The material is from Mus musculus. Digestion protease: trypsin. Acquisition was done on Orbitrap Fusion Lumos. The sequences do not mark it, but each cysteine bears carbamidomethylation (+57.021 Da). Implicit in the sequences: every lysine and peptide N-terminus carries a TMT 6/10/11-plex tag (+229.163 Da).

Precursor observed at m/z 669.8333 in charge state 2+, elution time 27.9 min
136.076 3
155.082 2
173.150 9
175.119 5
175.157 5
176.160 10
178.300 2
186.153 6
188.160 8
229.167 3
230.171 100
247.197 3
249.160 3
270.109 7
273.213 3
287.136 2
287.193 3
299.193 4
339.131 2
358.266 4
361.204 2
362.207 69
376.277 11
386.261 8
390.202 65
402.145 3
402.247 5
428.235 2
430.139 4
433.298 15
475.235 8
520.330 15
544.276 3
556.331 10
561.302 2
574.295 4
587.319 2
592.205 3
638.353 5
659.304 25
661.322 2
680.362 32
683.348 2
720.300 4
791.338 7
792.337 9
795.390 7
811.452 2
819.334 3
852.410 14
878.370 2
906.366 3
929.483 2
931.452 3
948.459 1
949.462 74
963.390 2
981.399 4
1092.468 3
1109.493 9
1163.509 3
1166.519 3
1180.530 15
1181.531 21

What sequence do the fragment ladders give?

Precursor m/z 669.8333, charge 2+, neutral mass 1337.652 Da.

The y series goes from the C-terminus, and its starting value is water plus a proton (19.018):
y1 376.277: +357.259 = K(+229.16)
y2 433.298: +57.021 = G
y3 520.330: +87.032 = S
y4 680.362: +160.032 = C(+57.02)
y5 795.390: +115.028 = D
y6 852.410: +57.020 = G
y7 949.462: +97.052 = P
From the final y ion to the full peptide (MH+): 389.20 = C(+57.02) with the terminal +229.16

b series from the N-terminal end, starting value H+ (1.007):
b1 390.202: +389.195 = C(+57.02) with the terminal +229.16
b3 544.276: +154.074 = a gap that fits G + P (order open)
b4 659.304: +115.028 = D
b5 819.334: +160.030 = C(+57.02)
b6 906.366: +87.032 = S
b7 963.390: +57.024 = G
Last b ion to whole peptide (MH+, less water): 357.26 = K(+229.16)

Result: CPGDCSGK, 1337.647 Da (calculated).

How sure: 0.99
Peak identities: 155.08 (PG internal); 230.17 (intact tag); 270.11 (PGD internal); 358.27 (y1-H2O+); 362.21 (a1+); 376.28 (y1+); 390.20 (b1+); 430.14 (PGDC internal); 433.30 (y2+); 475.24 (y7++); 520.33 (y3+); 544.28 (b3+); 659.30 (b4+); 661.32 (parent-NH3++); 680.36 (y4+); 791.34 (a5+); 795.39 (y5+); 819.33 (b5+); 852.41 (y6+); 878.37 (a6+); 906.37 (b6+); 931.45 (y7-H2O+); 949.46 (y7+); 963.39 (b7+)